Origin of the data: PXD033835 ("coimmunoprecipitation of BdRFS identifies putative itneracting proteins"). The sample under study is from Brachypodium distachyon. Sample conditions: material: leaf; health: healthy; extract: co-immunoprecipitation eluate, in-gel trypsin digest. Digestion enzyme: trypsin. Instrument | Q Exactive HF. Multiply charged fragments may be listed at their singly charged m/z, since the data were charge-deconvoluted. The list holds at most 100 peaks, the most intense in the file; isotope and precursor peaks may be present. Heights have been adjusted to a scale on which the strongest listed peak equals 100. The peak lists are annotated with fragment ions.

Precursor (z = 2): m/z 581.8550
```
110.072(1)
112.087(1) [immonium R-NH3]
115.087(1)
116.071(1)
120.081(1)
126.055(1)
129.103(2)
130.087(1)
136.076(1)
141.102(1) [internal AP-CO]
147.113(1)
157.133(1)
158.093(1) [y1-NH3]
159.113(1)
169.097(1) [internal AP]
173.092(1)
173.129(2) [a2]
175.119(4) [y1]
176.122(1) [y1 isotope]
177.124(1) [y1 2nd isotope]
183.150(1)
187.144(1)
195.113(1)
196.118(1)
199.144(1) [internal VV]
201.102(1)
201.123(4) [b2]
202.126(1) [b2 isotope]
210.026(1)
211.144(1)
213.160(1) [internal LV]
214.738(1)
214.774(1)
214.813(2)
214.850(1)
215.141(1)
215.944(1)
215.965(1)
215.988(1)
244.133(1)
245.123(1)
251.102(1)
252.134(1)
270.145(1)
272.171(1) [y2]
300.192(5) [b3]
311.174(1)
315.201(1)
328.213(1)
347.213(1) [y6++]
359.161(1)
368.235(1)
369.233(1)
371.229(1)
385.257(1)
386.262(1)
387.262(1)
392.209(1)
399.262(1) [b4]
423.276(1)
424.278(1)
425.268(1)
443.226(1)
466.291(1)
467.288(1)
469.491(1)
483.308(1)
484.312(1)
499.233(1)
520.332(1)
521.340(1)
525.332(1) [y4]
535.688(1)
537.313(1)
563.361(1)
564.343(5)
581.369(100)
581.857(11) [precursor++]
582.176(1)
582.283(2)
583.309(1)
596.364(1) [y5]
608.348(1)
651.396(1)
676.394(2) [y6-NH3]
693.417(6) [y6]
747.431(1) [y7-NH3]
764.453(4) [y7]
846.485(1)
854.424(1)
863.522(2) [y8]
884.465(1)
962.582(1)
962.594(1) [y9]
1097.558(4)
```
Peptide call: SLVVAPAPRPR
Estimated confidence: almost certain, 99%
Formula: C52H91N17O13 | Error: -2.4 ppm | Cleavages seen: 8 of 10 | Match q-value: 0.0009 | Source protein: carotenoid 9,10-dioxygenase (BRADI_4g00330v3, A0A2K2CJP5) | Residues: 15-25 | Measured neutral mass: 1161.695 Da | Residues the ladder does not order: S1-L2, P8-R9